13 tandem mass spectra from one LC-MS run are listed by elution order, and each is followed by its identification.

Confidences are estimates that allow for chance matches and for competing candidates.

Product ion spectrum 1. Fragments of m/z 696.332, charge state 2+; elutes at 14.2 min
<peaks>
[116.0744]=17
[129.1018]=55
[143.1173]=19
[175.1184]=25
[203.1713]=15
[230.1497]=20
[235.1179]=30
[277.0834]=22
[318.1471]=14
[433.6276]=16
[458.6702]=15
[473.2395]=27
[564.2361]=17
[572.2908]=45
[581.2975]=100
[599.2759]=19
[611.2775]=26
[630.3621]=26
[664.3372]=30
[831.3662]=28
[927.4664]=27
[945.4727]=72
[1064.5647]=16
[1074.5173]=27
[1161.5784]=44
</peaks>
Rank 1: GLM[Oxidation]EGEEGK[GG]GVR
Estimated probability: 0.90
Matched intensity: 35%
Identified fragments: 945.4727 [y8] | 927.4664 [y8-H2O] | 473.2395 [y8++] | 1074.5173 [y9] | 630.3621 [y5] | 611.2775 [y10++] | 175.1184 [y1] | 143.1173 [a2] | 318.1471 [b3]

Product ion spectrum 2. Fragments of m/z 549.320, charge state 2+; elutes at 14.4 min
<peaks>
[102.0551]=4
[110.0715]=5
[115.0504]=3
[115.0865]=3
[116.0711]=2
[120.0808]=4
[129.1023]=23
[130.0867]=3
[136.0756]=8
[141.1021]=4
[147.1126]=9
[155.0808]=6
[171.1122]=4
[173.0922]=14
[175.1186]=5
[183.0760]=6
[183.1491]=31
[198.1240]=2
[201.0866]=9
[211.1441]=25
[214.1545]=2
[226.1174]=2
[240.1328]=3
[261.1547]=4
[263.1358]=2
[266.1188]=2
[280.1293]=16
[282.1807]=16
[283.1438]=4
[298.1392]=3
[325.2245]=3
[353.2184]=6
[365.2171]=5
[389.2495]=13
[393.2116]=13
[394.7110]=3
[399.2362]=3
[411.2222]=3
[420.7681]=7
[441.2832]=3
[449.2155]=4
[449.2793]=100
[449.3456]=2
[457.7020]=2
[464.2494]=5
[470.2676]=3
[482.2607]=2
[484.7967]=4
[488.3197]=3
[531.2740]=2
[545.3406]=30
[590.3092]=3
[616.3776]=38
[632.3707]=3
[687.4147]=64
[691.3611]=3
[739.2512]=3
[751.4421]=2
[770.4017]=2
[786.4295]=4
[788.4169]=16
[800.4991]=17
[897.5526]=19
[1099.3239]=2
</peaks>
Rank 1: EAPLAAGVK[GG]K
Estimated probability: 0.99
Matched intensity: 78%
Identified fragments: 449.2793 [y8++] | 687.4147 [y6] | 616.3776 [y5] | 183.1491 [internal PL-CO] | 545.3406 [y4] | 211.1441 [internal PL] | 129.1023 [y1-H2O] | 897.5526 [y8] | 800.4991 [y7] | 280.1293 [b3-H2O] | 282.1807 [internal APL] | 173.0922 [a2] | 389.2495 [y2] | 393.2116 [b4-H2O] | 147.1126 [y1] | 201.0866 [b2] | 353.2184 [internal APLA] | 183.0760 [b2-H2O] | 464.2494 [b5-H2O] | 484.7967 [y9++] | 102.0551 [a1] | 130.0867 [y1-NH3] | 298.1392 [b3] | 411.2222 [b4] | 399.2362 [internal GVK[GG]] | 488.3197 [y3] | 482.2607 [b5]

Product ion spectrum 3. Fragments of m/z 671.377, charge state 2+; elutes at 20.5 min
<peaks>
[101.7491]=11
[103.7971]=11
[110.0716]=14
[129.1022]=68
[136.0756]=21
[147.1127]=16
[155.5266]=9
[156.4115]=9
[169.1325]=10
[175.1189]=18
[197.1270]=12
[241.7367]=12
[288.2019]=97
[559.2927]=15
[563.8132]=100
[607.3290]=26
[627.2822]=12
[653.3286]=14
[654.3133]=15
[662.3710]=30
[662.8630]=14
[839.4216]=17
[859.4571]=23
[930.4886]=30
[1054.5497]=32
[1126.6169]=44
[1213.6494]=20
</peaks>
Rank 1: KSPVAK[GG]DVDLR
Estimated probability: 0.99
Matched intensity: 65%
Identified fragments: 563.8132 [y9++] | 288.2019 [y2] | 1126.6169 [y9] | 1054.5497 [b9] | 930.4886 [y7] | 662.3710 [p-H2O++] | 607.3290 [y10++] | 859.4571 [y6] | 1213.6494 [y10] | 175.1189 [y1] | 662.8630 [p-NH3++] | 197.1270 [internal PV] | 169.1325 [internal PV-CO]

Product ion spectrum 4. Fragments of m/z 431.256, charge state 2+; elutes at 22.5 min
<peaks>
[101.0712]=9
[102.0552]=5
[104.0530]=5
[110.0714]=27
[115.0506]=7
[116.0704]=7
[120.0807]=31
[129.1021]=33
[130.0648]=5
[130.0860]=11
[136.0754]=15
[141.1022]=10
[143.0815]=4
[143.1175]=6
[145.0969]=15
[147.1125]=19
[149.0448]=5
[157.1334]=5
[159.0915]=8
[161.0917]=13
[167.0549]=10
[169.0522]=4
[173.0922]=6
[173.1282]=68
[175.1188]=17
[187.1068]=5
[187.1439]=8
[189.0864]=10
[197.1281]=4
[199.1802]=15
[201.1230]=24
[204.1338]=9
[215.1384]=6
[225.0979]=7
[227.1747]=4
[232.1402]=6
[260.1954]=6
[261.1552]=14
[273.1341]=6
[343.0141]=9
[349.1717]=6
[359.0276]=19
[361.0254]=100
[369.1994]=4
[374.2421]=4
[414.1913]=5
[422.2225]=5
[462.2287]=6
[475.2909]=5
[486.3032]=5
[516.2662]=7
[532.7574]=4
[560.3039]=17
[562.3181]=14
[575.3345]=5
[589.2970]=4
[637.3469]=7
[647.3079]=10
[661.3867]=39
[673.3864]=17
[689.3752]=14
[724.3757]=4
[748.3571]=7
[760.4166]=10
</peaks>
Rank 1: TVVSTLGGK
Estimated probability: 0.99
Matched intensity: 31%
Identified fragments: 173.1282 [a2] | 661.3867 [y7] | 129.1021 [y1-H2O] | 201.1230 [b2] | 147.1125 [y1] | 261.1552 [y3] | 562.3181 [y6] | 130.0860 [y1-NH3] | 204.1338 [y2] | 187.1068 [y2-NH3] | 475.2909 [y5] | 374.2421 [y4]

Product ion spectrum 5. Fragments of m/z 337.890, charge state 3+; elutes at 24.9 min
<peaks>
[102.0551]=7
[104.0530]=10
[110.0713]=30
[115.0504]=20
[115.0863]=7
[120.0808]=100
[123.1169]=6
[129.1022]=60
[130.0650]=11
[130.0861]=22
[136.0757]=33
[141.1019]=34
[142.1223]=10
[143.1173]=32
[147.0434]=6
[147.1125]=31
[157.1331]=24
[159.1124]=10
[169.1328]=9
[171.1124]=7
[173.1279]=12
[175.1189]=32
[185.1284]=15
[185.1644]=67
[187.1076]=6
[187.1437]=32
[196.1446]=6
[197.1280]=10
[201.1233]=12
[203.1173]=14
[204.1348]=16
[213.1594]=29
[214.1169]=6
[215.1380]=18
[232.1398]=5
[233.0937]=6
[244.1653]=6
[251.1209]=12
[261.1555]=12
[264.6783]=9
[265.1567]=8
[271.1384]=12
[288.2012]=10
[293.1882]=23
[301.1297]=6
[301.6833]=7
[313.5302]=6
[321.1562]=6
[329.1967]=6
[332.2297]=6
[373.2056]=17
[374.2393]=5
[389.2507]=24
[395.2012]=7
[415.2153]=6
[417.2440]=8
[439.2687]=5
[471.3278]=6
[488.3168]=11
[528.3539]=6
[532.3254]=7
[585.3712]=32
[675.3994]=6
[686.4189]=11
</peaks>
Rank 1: LVITPVK[GG]K
Estimated probability: 0.99
Matched intensity: 30%
Identified fragments: 185.1644 [a2] | 129.1022 [y1-H2O] | 585.3712 [y4] | 147.1125 [y1] | 213.1594 [b2] | 389.2507 [y2] | 293.1882 [y4++] | 130.0861 [y1-NH3] | 488.3168 [y3] | 686.4189 [y5] | 439.2687 [internal PVK[GG]]

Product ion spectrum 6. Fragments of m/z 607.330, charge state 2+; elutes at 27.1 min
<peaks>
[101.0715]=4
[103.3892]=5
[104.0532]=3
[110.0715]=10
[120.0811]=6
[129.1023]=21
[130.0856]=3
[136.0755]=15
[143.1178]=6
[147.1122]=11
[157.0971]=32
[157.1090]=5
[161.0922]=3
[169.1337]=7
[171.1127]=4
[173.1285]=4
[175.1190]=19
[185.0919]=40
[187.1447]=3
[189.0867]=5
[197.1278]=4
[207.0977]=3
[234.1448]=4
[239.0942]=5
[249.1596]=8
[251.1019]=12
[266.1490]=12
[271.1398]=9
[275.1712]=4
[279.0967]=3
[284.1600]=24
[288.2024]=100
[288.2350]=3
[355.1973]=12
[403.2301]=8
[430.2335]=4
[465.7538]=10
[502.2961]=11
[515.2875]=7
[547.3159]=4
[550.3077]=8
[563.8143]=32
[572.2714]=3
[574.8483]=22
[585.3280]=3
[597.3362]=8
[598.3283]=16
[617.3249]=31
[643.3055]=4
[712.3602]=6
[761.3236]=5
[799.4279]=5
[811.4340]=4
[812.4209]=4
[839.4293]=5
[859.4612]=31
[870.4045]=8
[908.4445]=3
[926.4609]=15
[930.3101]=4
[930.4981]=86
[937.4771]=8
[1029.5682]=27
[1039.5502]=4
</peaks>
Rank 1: SPVAK[GG]DVDLR
Estimated probability: 0.99
Matched intensity: 72%
Identified fragments: 288.2024 [y2] | 930.4981 [y7] | 185.0919 [b2] | 563.8143 [y9++] | 157.0971 [a2] | 617.3249 [y5] | 859.4612 [y6] | 1029.5682 [y8] | 284.1600 [b3] | 175.1190 [y1] | 598.3283 [p-H2O++] | 926.4609 [b8] | 355.1973 [b4] | 266.1490 [b3-H2O] | 502.2961 [y4] | 465.7538 [y7++] | 597.3362 [b5] | 403.2301 [y3] | 515.2875 [y8++] | 169.1337 [internal PV-CO] | 143.1178 [internal VA-CO] | 712.3602 [b6] | 157.1090 [y1-H2O] | 171.1127 [internal VA] | 197.1278 [internal PV] | 430.2335 [y6++] | 811.4340 [b7] | 1039.5502 [b9] | 908.4445 [b8-H2O] | 572.2714 [internal K[GG]DVD]

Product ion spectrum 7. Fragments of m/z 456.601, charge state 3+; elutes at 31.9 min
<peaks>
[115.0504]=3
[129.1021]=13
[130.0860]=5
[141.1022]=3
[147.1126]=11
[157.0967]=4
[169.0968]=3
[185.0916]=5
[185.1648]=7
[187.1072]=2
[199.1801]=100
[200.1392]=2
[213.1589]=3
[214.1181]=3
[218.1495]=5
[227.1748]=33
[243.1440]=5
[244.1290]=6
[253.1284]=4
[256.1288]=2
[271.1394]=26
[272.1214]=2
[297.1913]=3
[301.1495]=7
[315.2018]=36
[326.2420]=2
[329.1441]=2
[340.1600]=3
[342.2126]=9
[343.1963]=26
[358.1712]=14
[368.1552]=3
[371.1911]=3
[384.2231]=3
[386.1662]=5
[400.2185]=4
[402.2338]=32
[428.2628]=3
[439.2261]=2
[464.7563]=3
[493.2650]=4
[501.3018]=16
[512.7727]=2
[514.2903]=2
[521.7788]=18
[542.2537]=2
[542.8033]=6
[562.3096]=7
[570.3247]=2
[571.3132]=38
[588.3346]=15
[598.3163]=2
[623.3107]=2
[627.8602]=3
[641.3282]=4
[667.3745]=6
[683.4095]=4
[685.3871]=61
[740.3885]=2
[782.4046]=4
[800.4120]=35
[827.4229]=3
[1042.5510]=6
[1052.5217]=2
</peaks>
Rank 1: LIVK[GG]DPSVSPAK
Estimated probability: 0.99
Matched intensity: 84%
Identified fragments: 199.1801 [a2] | 685.3871 [y7] | 571.3132 [y10++] | 315.2018 [y3] | 800.4120 [y8] | 227.1748 [b2] | 402.2338 [y4] | 343.1963 [y7++] | 521.7788 [y9++] | 501.3018 [y5] | 588.3346 [y6] | 358.1712 [internal K[GG]D] | 129.1021 [y1-H2O] | 147.1126 [y1] | 342.2126 [internal VK[GG]] | 562.3096 [y10-H2O++] | 185.1648 [internal IV-CO] | 1042.5510 [y9] | 667.3745 [y7-H2O] | 130.0860 [y1-NH3] | 185.0916 [internal PS] | 218.1495 [y2] | 782.4046 [y8-H2O] | 157.0967 [internal PS-CO] | 683.4095 [b5] | 371.1911 [internal PSVS] | 213.1589 [internal IV] | 627.8602 [y11++] | 169.0968 [internal PA] | 384.2231 [y4-H2O] | 297.1913 [y3-H2O] | 141.1022 [internal PA-CO] | 570.3247 [y6-H2O] | 512.7727 [y9-H2O++] | 326.2420 [b3] | 200.1392 [y2-H2O] | 256.1288 [internal SPA] | 542.2537 [internal K[GG]DPS] | 187.1072 [internal SV]

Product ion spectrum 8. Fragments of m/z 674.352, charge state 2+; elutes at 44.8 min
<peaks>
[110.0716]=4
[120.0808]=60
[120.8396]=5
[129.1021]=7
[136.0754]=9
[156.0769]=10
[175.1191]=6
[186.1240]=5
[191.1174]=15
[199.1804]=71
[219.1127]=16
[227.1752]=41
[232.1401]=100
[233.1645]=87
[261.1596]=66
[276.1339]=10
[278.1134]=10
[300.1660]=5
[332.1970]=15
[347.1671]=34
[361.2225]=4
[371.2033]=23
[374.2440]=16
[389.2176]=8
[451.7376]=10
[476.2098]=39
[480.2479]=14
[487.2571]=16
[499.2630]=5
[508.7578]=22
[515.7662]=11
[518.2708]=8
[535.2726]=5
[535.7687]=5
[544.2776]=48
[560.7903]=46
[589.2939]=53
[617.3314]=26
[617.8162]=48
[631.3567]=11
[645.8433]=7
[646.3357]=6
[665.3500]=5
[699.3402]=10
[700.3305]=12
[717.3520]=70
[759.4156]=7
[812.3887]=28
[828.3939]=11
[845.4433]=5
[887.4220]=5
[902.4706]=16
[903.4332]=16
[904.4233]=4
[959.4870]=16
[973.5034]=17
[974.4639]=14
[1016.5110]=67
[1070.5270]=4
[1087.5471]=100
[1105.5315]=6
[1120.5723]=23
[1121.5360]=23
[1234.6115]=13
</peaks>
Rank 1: LIFAGEQLEDGR
Estimated probability: 0.99
Matched intensity: 58%
Identified fragments: 232.1401 [y2] | 233.1645 [internal IF-CO] | 199.1804 [a2] | 717.3520 [y6] | 261.1596 [internal IF] | 120.0808 [Imm-F] | 589.2939 [y5] | 617.8162 [y11++] | 227.1752 [b2] | 476.2098 [y4] | 347.1671 [y3] | 1121.5360 [y10] | 219.1127 [internal FA] | 374.2440 [b3] | 332.1970 [internal IFA] | 191.1174 [internal FA-CO] | 974.4639 [y9] | 1234.6115 [y11] | 700.3305 [y6-NH3] | 828.3939 [y7-H2O] | 631.3567 [b6] | 699.3402 [y6-H2O] | 276.1339 [internal FAG] | 389.2176 [internal IFAG] | 759.4156 [b7] | 175.1191 [y1] | 665.3500 [p-H2O++]

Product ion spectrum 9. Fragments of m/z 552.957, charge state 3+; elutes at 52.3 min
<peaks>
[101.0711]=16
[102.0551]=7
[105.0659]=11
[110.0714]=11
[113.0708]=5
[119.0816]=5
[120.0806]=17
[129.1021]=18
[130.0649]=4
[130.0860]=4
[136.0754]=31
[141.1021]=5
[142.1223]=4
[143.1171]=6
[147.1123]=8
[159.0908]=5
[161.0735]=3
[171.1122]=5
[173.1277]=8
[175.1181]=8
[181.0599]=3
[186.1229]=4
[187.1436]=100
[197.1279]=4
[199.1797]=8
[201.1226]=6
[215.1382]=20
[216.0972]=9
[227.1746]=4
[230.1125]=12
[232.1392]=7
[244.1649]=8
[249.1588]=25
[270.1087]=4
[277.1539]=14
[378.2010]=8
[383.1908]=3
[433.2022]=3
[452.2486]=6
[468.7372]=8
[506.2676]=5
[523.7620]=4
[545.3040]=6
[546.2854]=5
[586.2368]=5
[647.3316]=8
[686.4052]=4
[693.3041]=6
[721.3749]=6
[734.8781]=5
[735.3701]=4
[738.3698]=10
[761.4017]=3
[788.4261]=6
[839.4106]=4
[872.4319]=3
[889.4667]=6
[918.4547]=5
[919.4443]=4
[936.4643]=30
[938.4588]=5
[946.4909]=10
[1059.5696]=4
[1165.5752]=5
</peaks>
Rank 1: SQGPDLLGK[GG]TIEER
Estimated probability: 0.90
Matched intensity: 14%
Identified fragments: 101.0711 [Imm-Q] | 946.4909 [y7] | 216.0972 [b2] | 175.1181 [y1] | 647.3316 [y5] | 102.0551 [Imm-E] | 721.3749 [y12++] | 889.4667 [y6] | 546.2854 [y4] | 1059.5696 [y8] | 433.2022 [y3]
Likely also present: TIYITQPTWGNHPK, 3+, precursor 552.62. Ions: 147.1123 [y1] | 215.1382 [b2] | 244.1649 [y2] | 378.2010 [b3] | 738.3698 [y6] | 839.4106 [y7] | 936.4643 [y8] | 1165.5752 [y10]

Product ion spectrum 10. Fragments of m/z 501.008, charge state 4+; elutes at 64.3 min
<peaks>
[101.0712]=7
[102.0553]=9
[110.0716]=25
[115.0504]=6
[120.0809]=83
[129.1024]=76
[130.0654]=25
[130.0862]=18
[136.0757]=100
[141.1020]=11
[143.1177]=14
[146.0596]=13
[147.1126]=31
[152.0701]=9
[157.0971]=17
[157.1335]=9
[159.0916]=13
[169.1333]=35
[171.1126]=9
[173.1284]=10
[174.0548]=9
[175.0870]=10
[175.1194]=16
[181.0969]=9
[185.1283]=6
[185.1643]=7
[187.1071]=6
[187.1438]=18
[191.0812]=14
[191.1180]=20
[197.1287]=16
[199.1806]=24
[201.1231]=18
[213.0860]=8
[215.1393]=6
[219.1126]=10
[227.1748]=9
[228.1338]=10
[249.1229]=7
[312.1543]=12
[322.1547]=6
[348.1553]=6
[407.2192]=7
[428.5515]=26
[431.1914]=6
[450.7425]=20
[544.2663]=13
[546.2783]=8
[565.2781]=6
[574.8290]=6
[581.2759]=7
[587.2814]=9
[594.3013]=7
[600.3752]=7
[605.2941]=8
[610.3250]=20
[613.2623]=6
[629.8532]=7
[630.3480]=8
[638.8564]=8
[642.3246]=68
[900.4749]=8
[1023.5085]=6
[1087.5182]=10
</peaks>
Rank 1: GVAFETIPVDLM[Oxidation]K[GG]GEHK
Estimated probability: 0.90
Matched intensity: 42%
Protein: Glutathione S-transferase F9 (GSTF9, O80852)
Protein positions: 24-40
Identified fragments: 120.0809 [Imm-F] | 129.1024 [a2] | 642.3246 [y10++] | 147.1126 [y1] | 428.5515 [y10+++] | 110.0716 [Imm-H] | 610.3250 [y10-CH4SO++] | 130.0862 [y1-NH3] | 157.0971 [b2] | 544.2663 [y8++] | 312.1543 [internal PVD] | 1087.5182 [y8] | 228.1338 [b3] | 102.0553 [Imm-E] | 587.2814 [b6-H2O] | 605.2941 [b6] | 348.1553 [internal AFE]

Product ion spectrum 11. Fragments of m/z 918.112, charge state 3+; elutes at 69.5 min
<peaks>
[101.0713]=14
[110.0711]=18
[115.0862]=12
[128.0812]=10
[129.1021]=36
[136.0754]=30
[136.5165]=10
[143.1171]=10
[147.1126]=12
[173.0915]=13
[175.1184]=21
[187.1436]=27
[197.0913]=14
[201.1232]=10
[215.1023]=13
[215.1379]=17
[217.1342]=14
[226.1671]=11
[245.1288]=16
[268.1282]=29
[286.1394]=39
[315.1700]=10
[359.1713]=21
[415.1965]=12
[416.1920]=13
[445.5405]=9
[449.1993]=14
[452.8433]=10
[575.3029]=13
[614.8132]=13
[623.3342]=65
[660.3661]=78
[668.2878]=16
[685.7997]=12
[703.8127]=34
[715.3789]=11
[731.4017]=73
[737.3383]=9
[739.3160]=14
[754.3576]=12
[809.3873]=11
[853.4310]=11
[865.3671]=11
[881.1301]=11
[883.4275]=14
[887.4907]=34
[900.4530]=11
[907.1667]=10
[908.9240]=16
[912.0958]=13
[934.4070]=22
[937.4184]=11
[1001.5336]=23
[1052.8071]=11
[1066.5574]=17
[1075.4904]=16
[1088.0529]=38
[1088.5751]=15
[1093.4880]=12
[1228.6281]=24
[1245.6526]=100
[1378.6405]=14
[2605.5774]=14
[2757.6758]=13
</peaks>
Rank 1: [Acetyl]-SSTK[GG]DMSTVQNATPFNGVAPSTTVR
Estimated probability: 0.90
Matched intensity: 52%
Identified fragments: 1245.6526 [y12] | 660.3661 [y6] | 731.4017 [y7] | 623.3342 [y12++] | 286.1394 [internal PST] | 703.8127 [b12++] | 887.4907 [y9] | 268.1282 [internal PST-H2O] | 1228.6281 [y12-NH3] | 1001.5336 [y10] | 175.1184 [y1] | 359.1713 [internal PFN] | 668.2878 [b11++] | 245.1288 [internal PF] | 101.0713 [Imm-Q] | 217.1342 [internal PF-CO] | 173.0915 [internal AT] | 614.8132 [y12-NH3++] | 416.1920 [internal PFNG] | 1093.4880 [b9] | 201.1232 [internal TV]

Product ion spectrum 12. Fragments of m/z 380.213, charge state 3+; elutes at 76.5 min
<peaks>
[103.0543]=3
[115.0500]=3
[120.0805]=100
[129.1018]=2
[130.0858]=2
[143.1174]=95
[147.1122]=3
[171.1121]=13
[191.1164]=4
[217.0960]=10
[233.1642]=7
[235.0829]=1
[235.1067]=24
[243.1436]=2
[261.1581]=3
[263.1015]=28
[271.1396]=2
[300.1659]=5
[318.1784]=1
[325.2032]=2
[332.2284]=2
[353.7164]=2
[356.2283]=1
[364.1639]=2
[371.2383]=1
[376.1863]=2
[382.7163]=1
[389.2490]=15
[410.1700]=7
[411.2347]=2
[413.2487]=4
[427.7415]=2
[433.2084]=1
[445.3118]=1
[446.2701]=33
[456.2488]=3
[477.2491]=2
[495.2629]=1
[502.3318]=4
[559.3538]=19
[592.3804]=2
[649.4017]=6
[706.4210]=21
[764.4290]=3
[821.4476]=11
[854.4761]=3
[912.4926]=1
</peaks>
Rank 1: GLFDFLGK[GG]K
Estimated probability: 0.99
Matched intensity: 86%
Identified fragments: 120.0805 [Imm-F] | 143.1174 [a2] | 446.2701 [y3] | 263.1015 [internal FD] | 235.1067 [internal FD-CO] | 706.4210 [y5] | 559.3538 [y4] | 389.2490 [y2] | 171.1121 [b2] | 821.4476 [y6] | 410.1700 [internal FDF] | 233.1642 [internal LF-CO] | 300.1659 [b3-H2O] | 413.2487 [internal LGK[GG]] | 147.1122 [y1] | 261.1581 [internal LF] | 376.1863 [internal LFD] | 130.0858 [y1-NH3] | 129.1018 [y1-H2O] | 353.7164 [y5++] | 433.2084 [b4] | 371.2383 [y2-H2O] | 318.1784 [b3]

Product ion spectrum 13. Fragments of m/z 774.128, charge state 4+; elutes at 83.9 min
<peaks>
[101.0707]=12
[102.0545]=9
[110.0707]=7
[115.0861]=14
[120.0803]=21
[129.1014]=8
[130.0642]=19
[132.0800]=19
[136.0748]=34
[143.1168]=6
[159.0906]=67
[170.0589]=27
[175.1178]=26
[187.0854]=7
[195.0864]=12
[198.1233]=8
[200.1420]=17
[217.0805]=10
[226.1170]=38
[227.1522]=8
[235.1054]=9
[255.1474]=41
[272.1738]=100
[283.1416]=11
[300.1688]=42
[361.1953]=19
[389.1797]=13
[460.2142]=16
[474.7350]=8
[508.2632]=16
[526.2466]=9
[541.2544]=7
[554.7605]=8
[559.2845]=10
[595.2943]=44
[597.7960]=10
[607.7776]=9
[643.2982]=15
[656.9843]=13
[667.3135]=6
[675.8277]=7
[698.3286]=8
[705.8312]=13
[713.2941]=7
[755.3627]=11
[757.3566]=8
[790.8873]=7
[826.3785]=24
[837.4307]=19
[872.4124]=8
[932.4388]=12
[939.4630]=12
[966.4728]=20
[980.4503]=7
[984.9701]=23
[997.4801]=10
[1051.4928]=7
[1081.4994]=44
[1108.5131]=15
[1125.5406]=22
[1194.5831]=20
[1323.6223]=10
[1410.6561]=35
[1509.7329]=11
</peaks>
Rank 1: WLIENHGFQPQYAVSELDEK[GG]SFWR
Estimated probability: 0.99
Matched intensity: 75%
Protein: Delta(24)-sterol reductase (DIM, Q39085)
Protein positions: 485-508
Identified fragments: 272.1738 [a2] | 159.0906 [Imm-W] | 1081.4994 [y7] | 595.2943 [y4] | 300.1688 [b2] | 226.1170 [internal QP] | 1410.6561 [y10] | 136.0748 [Imm-Y] | 175.1178 [y1] | 984.9701 [y15++] | 1125.5406 [b9] | 120.0803 [Imm-F] | 1194.5831 [y8] | 966.4728 [y6] | 837.4307 [y5] | 361.1953 [y2] | 508.2632 [y3] | 460.2142 [internal PQYA] | 1108.5131 [b9-NH3] | 656.9843 [y15+++] | 389.1797 [internal PQY] | 705.8312 [y10++] | 195.0864 [internal HG] | 101.0707 [Imm-Q] | 755.3627 [y11++] | 1509.7329 [y11] | 1323.6223 [y9] | 559.2845 [internal PQYAV] | 217.0805 [internal SE] | 597.7960 [y8++] | 997.4801 [b8] | 235.1054 [internal YA] | 102.0545 [Imm-E] | 474.7350 [y6-H2O++] | 198.1233 [internal QP-CO] | 757.3566 [b12++] | 872.4124 [y13++] | 554.7605 [b9-NH3++] | 675.8277 [b11++] | 110.0707 [Imm-H] | 980.4503 [b8-NH3] | 541.2544 [y7++] | 790.8873 [y12++] | 667.3135 [b11-NH3++]

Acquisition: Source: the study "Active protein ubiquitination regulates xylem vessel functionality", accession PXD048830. Derived from Arabidopsis thaliana. Arabidopsis seedlings carrying inducible VND7-VP16-GR, vector control, and seiv6 or seiv9 suppressor mutants were treated with dexamethasone or DMSO for 6 h. Ubiquitinated peptides were enriched and profiled to see how VND7 induction changes ubiquitination and how seiv mutations disturb it. Urea lysis, filter-aided trypsin digestion, K-ε-GG immunoaffinity enrichment of ubiquitinated peptides, label-free; EASY-nLC 1200 C18 115 min gradient, Q Exactive Plus, data-dependent TOP15. Enzyme: trypsin. Mass spectrometer Q Exactive Plus, fragmentation HCD.